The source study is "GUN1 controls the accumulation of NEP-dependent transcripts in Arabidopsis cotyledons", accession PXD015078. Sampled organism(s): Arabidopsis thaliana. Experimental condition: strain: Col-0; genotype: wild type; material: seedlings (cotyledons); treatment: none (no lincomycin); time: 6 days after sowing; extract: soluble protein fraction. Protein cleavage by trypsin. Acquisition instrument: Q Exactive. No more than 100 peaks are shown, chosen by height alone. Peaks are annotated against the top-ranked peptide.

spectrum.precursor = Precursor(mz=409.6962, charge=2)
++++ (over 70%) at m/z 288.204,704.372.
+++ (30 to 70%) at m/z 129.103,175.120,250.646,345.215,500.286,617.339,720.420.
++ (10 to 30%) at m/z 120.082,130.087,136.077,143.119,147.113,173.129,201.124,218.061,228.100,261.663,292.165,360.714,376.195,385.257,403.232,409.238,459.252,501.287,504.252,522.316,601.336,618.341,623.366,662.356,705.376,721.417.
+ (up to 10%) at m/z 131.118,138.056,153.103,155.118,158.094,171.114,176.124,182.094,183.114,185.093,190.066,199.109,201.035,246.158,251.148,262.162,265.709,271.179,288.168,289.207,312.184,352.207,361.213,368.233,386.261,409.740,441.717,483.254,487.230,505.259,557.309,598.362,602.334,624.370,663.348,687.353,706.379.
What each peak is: 175.12 (y1+ +R), 288.20 (y2+ +L), 403.23 (y3+ +D), 500.29 (y4+ +P), 250.65 (y4++), 601.34 (y5+ +T), 218.06 (b2+ +GC(cam)), 158.09 (y1-NH3+), 271.18 (y2-NH3+), 483.25 (y4-NH3+), 292.17 (y5-H2O++), 190.07 (a2+), 176.12 (y1+ iso1), 251.15 (y4++ iso1), 289.21 (y2+ iso1), 501.29 (y4+ iso1), 602.33 (y5+ iso1)
Interpretation: GC(cam)TPDLR
Est. probability: 99%
Alternative assignments: none found
Calculated mass: 817.3752 Da; Matched intensity: 30%; Backbone bonds with an ion: 5 of 6; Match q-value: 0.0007; From protein: Serine/threonine-protein kinase VIK (VIK, Q9XI87); Protein positions: 390-396; Species: Arabidopsis thaliana; Observed mass: 817.378 Da; Order not fixed by the main ion series: G1-C2